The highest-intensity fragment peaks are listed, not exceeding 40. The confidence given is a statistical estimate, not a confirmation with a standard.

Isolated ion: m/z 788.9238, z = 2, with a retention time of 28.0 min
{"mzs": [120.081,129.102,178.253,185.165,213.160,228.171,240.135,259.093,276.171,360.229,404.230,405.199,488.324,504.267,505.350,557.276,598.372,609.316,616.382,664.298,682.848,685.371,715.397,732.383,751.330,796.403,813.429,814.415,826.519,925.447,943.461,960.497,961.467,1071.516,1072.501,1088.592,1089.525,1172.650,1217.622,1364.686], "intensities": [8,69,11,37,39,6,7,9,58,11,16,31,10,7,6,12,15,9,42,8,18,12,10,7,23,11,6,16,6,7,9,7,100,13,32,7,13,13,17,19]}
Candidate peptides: {"IVFKQPISC(+57.02)VKEE": "99%"}
Molecular formula: C71H117N17O21S
Calculated mass: 1575.8331 Da
Matched intensity: 81%
Cleavages seen: 10 of 12
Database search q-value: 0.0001
Protein: MKI67 FHA domain-interacting nucleolar phosphoprotein (NIFK, Q9BYG3)
Matched peaks:
  120.08 imm(F)
  185.17 a2
  213.16 b2
  228.17 internal VK
  259.09 y2-H2O
  276.17 internal FK
  360.23 b3
  404.23 internal FKQ
  405.20 y3
  488.32 b4
  504.27 y4
  557.28 internal PISC(+57.02)V
  598.37 b5-H2O
  609.32 y10²⁺
  616.38 b5
  664.30 y5
  682.85 y11²⁺
  685.37 internal PISC(+57.02)VK
  715.40 b12²⁺
  732.38 y12²⁺
  751.33 y6
  826.52 b7
  943.46 y8-H2O
  961.47 y8
  1071.52 y9-H2O
  1072.50 y9-NH3
  1089.53 y9
  1172.65 b10
  1217.62 y10
  1364.69 y11

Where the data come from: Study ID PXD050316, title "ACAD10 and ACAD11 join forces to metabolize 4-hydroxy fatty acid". Sample: Homo sapiens. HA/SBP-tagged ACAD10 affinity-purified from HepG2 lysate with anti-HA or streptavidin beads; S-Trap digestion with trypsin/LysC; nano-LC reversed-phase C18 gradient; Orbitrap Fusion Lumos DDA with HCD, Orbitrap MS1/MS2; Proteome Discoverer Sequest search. Experimental condition: material: cell lysate affinity pull-down; extract: anti-HA pull-down. Fragmentation by HCD; spectra measured on Orbitrap Fusion Lumos.